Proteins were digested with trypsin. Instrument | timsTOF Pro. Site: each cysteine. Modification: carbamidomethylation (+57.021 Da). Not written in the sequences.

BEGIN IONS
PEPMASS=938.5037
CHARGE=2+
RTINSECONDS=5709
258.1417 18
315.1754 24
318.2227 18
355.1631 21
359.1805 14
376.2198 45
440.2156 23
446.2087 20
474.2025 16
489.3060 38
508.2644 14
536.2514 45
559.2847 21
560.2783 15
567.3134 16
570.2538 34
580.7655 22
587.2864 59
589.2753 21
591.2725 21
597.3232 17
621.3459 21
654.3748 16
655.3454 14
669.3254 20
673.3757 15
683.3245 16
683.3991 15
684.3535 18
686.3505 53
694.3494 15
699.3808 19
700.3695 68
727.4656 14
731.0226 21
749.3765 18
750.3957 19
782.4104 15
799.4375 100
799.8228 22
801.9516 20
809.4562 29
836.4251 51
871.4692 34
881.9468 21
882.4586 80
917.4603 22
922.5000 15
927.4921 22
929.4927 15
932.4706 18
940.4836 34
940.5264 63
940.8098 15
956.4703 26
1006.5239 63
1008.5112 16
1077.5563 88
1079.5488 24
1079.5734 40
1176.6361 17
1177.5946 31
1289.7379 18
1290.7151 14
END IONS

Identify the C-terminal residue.
Lysine, K.

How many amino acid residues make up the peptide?
Residue count: 17.

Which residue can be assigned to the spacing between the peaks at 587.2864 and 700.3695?
The step is 113.0831; leucine or isoleucine (L/I) has residue mass 113.0841 and matches it.

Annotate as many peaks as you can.
376.2198 y3 +TQK, 489.3060 y4 +I, 749.3765 y6 +EM, 836.4251 y7 +S, 1006.5239 y9 +GL, 1077.5563 y10 +A, 1176.6361 y11 +V, 1289.7379 y12 +L, 881.9468 y16++, 440.2156 b4, 587.2864 b5 +F, 700.3695 b6 +L, 799.4375 b7 +V, 927.4921 b9 +AG, 258.1417 y2-NH3, 932.4706 y8-NH3, 570.2538 b5-NH3, 782.4104 b7-NH3, 929.4927 precursor-H2O++, 474.2025 internal-PDNF, 686.3505 internal-PDNFLV

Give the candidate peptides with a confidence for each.
LPDNFLVAGLSEMITQK (99%)

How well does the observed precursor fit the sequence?
A theoretical m/z of 938.4979 puts the error at +6.2 ppm.

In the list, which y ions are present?
y3, y4, y6, y7, y9, y10, y11, y12 and y16.